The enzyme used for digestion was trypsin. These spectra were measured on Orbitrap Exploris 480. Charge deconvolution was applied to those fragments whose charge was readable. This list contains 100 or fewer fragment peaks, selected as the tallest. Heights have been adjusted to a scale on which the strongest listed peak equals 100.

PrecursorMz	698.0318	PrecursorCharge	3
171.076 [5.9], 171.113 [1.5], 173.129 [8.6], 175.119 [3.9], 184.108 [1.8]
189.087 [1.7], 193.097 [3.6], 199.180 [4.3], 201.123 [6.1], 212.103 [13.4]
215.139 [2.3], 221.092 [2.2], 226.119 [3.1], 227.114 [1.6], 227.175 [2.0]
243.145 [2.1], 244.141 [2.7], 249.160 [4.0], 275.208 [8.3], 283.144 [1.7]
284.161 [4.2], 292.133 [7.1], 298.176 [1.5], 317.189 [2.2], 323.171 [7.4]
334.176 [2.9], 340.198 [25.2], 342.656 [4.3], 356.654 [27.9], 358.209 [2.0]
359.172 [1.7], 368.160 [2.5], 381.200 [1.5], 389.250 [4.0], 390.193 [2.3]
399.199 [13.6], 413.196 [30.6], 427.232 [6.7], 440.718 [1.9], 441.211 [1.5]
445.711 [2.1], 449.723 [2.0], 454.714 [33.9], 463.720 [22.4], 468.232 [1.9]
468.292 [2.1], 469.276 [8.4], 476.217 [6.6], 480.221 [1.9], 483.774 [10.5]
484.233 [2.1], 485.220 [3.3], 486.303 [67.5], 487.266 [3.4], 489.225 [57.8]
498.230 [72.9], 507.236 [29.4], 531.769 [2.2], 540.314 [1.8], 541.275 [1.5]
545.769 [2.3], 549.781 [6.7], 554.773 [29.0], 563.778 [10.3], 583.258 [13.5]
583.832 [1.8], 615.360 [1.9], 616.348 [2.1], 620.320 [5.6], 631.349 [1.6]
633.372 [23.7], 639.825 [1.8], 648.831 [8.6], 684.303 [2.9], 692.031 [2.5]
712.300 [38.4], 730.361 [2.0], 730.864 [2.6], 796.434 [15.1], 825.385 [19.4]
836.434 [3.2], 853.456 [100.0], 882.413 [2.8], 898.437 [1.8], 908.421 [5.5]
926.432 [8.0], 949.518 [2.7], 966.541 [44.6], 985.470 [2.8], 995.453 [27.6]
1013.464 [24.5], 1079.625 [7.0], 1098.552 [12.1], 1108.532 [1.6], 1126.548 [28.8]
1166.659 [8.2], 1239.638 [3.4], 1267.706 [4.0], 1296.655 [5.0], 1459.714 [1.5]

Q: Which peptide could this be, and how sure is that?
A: SRHSDELTSLLGYFPNKK (firm, 99%)

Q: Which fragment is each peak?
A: [(171.08, "internal-TS-H2O"), (171.11, "internal-LG"), (173.13, "internal-SL-CO"), (184.11, "internal-PN-CO"), (189.09, "internal-TS"), (193.10, "internal-GY-CO"), (199.18, "internal-LL-CO"), (201.12, "internal-SL"), (212.10, "internal-PN"), (215.14, "internal-LT"), (221.09, "internal-GY"), (227.11, "b2-NH3+"), (227.18, "internal-LL"), (243.15, "internal-NK"), (244.14, "b2+"), (275.21, "y2+"), (292.13, "b5++"), (317.19, "y5++"), (334.18, "internal-LGY"), (340.20, "internal-PNK"), (356.65, "b6++"), (359.17, "internal-FPN"), (368.16, "internal-GYF"), (381.20, "b3+"), (389.25, "y3+"), (413.20, "b7++"), (427.23, "y7++"), (454.71, "b8-H2O++"), (463.72, "b8++"), (468.23, "b4+"), (468.29, "y4-H2O+"), (469.28, "y4-NH3+"), (483.77, "y8++"), (486.30, "y4+"), (487.27, "internal-FPNK"), (498.23, "b9-H2O++"), (507.24, "b9++"), (540.31, "y9++"), (554.77, "b10-H2O++"), (563.78, "b10++"), (583.26, "b5+"), (583.83, "y10++"), (616.35, "y5-NH3+"), (620.32, "b11++"), (633.37, "y5+"), (639.83, "b12-H2O++"), (648.83, "b12++"), (684.30, "a6+"), (692.03, "p-H2O+++"), (712.30, "b6+"), (730.36, "b13++"), (730.86, "b13++ 13C"), (796.43, "y6+"), (825.39, "b7+"), (836.43, "y7-NH3+"), (853.46, "y7+"), (898.44, "a8+"), (908.42, "b8-H2O+"), (926.43, "b8+"), (949.52, "y8-NH3+"), (966.54, "y8+"), (985.47, "a9+"), (995.45, "b9-H2O+"), (1013.46, "b9+"), (1079.63, "y9+"), (1098.55, "a10+"), (1108.53, "b10-H2O+"), (1126.55, "b10+"), (1166.66, "y10+"), (1239.64, "b11+"), (1267.71, "y11+"), (1296.66, "b12+"), (1459.71, "b13+")]